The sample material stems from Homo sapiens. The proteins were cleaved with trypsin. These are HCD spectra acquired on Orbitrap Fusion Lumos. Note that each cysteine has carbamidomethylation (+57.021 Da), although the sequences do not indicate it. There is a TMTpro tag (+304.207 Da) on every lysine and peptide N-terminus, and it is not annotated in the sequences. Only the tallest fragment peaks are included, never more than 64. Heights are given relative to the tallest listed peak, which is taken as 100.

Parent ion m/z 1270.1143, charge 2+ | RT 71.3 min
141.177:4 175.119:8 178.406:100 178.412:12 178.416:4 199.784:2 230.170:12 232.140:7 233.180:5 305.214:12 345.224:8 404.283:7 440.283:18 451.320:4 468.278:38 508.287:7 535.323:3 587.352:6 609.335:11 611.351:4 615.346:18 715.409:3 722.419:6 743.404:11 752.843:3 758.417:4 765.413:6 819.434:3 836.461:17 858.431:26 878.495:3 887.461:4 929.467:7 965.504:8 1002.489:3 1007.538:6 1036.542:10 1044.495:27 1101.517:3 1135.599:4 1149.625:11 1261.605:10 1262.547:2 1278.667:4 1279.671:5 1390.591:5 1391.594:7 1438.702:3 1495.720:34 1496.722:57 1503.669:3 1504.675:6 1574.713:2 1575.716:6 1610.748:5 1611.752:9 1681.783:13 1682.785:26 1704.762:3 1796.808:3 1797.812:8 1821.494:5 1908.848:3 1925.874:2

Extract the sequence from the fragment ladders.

The precursor sits at m/z 1270.1143 with charge 2+, so the neutral mass is 2538.214 Da.

y fragments, read from the C-terminus, starting with one water and one proton (19.018):
y1 175.119: +156.101 = R
y2 232.140: +57.021 = G
y3 345.224: +113.084 = L/I
y4 508.287: +163.063 = Y
y5 609.335: +101.048 = T
y6 722.419: +113.084 = L/I
y7 836.461: +114.042 = N
y8 965.504: +129.043 = E
y9 1036.542: +71.038 = A
y10 1149.625: +113.083 = L/I
y11 1278.667: +129.042 = E
y12 1438.702: +160.035 = C(+57.02)
y13 1495.720: +57.018 = G
y14 1610.748: +115.028 = D
y15 1681.783: +71.035 = A
y16 1796.808: +115.025 = D
Interval from the last y ion to the full peptide (MH+): 742.41 = an unresolved gap

Here is the b series, read from the N-terminus and starting from a proton (1.007):
b1 468.278: +467.271 = Y with the terminal +304.21
b2 615.346: +147.068 = F
b3 743.404: +128.058 = Q
b4 858.431: +115.027 = D
b5 929.467: +71.036 = A
b6 1044.495: +115.028 = D
b7 1101.517: +57.022 = G
b9 1390.591: +289.074 = a gap that may be C(+57.02) + E (this step gives no order)
b10 1503.669: +113.078 = L/I
b11 1574.713: +71.044 = A

Matched to YFQDADGCELAENITYLGR, 2538.202 Da calc. Telling L from I takes more than these masses.

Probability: 99%
Assignments: y1 +R (175.119); y2 +G (232.140); y3 +L (345.224); y4 +Y (508.287); y5 +T (609.335); y6 +I (722.419); y7 +N (836.461); y8 +E (965.504); y9 +A (1036.542); y10 +L (1149.625); y11 +E (1278.667); y12 +C (1438.702); y13 +G (1495.720); y14 +D (1610.748); y15 +A (1681.783); y16 +D (1796.808); b1 +Y (468.278); b2 +F (615.346); b3 +Q (743.404); b4 +D (858.431); b5 +A (929.467); b6 +D (1044.495); b7 +G (1101.517); b9 +CE (1390.591); b10 +L (1503.669); b11 +A (1574.713); y7-NH3 (819.434); a1 (440.283); a2 (587.352); a3 (715.409); parent-NH3++ (1261.605); cleaved tag (305.214); y11 13C (1279.671); b9 13C (1391.594); y13 13C (1496.722); y14 13C (1611.752); y15 13C (1682.785)